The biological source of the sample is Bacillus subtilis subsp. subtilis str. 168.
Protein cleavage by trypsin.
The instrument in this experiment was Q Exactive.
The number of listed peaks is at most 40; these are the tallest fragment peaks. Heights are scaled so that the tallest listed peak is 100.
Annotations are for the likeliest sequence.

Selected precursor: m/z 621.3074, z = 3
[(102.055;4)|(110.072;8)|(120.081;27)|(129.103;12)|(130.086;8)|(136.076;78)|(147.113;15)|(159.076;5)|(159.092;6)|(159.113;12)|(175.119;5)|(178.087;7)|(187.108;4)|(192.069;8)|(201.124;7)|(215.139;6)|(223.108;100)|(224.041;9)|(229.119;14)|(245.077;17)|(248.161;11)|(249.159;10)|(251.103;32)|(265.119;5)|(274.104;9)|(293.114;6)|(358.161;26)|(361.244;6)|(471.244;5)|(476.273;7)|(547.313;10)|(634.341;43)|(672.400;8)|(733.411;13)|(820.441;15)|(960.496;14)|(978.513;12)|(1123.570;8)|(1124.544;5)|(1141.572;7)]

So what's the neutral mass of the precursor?
Subtract 1.00728 from the m/z and multiply the result by 3: 1860.900 Da.

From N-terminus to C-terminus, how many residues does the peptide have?
Length: 17 residues.

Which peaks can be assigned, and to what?
* 102.055 = imm. E
* 129.103 = y1-H2O
* 130.086 = y1-NH3
* 136.076 = imm. Y
* 147.113 = y1
* 159.076 = GT internal
* 159.113 = SV-CO internal
* 187.108 = SV internal
* 201.124 = LD-CO internal
* 215.139 = LT internal
* 223.108 = a2
* 229.119 = LD internal
* 245.077 = DE internal
* 248.161 = y2
* 251.103 = b2
* 274.104 = SAD internal
* 358.161 = LDE internal
* 361.244 = y3
* 471.244 = LDEL internal
* 476.273 = y4
* 547.313 = y5
* 634.341 = y6
* 733.411 = y7
* 820.441 = y8
* 960.496 = y10-H2O
* 978.513 = y10
* 1123.570 = y11-H2O
* 1124.544 = y11-NH3
* 1141.572 = y11

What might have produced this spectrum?
SYLDELYGTSVSADLTK (confidence 0.99)

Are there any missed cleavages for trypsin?
No missed sites.

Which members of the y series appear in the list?
y1, y2, y3, y4, y5, y6, y7, y8, y10 and y11.

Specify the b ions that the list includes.
b2.